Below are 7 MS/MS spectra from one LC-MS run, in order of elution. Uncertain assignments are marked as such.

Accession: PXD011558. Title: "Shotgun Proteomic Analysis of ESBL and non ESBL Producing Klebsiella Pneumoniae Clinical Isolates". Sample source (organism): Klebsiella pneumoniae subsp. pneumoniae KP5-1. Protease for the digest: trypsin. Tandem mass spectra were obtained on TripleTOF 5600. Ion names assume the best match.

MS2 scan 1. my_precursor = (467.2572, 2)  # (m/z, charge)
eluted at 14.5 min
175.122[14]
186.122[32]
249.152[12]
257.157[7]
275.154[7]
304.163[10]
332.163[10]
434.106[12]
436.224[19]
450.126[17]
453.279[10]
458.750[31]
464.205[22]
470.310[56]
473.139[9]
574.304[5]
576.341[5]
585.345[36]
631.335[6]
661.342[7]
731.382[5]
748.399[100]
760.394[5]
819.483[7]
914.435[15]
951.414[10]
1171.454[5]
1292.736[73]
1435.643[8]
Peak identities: no ion series assigned
Best match: none found
Precursor neutral mass: 932.500 Da

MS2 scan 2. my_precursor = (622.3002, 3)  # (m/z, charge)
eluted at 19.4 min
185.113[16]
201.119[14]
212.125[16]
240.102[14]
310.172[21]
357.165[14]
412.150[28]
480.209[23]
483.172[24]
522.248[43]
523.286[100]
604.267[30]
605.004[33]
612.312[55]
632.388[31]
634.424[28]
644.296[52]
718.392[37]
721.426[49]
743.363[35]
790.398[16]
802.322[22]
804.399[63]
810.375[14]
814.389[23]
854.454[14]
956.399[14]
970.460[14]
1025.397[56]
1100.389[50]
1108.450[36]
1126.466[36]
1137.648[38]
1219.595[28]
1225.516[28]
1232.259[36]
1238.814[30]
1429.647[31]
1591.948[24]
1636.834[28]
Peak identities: 310.172 -> y_2, 523.286 -> y_4, 721.426 -> y_6, 804.399 -> y_15++, 240.102 -> b_3-H2O, 412.150 -> b_5-H2O, 1126.466 -> b_12-H2O, 1225.516 -> b_13-H2O, 644.296 -> internal PKDSDT
Best match: EGAGDAPKDSDTVVVNYK
Confidence in the match: high
PTMs: none | Bond coverage: 4 of 17 | Precursor neutral mass: 1863.879 Da

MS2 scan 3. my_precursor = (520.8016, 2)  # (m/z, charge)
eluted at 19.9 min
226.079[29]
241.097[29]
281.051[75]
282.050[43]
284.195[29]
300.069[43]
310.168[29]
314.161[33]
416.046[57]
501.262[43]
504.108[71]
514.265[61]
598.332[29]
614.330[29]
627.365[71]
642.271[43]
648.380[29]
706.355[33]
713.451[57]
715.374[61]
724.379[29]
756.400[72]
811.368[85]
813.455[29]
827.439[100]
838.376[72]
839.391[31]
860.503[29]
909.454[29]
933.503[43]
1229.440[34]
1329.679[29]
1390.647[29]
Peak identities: no ion series assigned
Best match: no confident match
Precursor neutral mass: 1039.589 Da

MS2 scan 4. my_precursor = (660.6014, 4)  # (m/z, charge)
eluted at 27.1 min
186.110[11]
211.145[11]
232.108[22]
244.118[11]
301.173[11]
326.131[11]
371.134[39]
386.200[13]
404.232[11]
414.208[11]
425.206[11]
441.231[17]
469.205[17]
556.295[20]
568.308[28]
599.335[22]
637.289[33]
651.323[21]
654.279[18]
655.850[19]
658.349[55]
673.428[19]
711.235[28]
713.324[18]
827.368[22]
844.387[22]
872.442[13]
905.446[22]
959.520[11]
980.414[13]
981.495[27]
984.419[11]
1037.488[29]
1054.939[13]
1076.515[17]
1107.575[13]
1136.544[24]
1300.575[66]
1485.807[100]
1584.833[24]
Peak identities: no ion series assigned
Best match: no reliable match
Precursor neutral mass: 2638.376 Da

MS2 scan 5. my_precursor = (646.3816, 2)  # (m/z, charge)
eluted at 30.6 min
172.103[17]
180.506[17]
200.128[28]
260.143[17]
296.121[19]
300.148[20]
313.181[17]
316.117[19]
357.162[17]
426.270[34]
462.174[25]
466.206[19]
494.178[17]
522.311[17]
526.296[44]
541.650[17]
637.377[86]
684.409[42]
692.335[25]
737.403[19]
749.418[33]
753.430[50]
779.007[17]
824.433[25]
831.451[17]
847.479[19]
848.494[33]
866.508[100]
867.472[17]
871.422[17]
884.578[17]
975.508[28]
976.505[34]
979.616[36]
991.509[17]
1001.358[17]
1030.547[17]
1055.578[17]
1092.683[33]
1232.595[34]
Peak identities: 526.296 -> y_5, 753.430 -> y_7, 866.508 -> y_8, 979.616 -> y_9, 1092.683 -> y_10, 313.181 -> b_3, 426.270 -> b_4, 522.311 -> b_5-NH3, 172.103 -> a_2, 637.377 -> p-H2O++
Best match: QALILNLPGQPK
Confidence in the match: moderate
Precursor neutral mass: 1290.749 Da

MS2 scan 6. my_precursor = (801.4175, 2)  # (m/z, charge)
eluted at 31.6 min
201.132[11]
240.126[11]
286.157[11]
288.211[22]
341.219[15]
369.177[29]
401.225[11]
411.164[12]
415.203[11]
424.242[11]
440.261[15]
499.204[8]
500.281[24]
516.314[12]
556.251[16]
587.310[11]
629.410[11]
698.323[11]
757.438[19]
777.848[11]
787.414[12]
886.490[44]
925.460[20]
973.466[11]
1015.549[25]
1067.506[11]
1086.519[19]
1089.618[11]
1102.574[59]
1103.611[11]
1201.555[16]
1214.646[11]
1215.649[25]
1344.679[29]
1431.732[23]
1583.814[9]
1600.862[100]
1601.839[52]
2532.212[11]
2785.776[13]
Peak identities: no ion series assigned
Best match: unassigned
Precursor neutral mass: 1600.820 Da

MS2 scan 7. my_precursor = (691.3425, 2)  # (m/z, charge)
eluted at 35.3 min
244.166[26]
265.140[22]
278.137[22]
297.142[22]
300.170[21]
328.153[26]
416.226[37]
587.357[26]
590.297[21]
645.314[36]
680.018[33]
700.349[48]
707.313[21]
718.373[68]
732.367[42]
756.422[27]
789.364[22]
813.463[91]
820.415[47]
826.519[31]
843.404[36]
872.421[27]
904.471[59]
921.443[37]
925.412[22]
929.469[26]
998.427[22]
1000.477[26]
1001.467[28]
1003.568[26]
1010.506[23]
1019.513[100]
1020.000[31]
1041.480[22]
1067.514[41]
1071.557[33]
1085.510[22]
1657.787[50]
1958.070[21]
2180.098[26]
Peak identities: 587.357 -> y_5, 718.373 -> y_6, 904.471 -> y_7, 1067.514 -> y_8
Best match: NSLYWMTPLTR
Confidence in the match: high
PTMs: none | Bond coverage: 4 of 10 | Precursor neutral mass: 1380.670 Da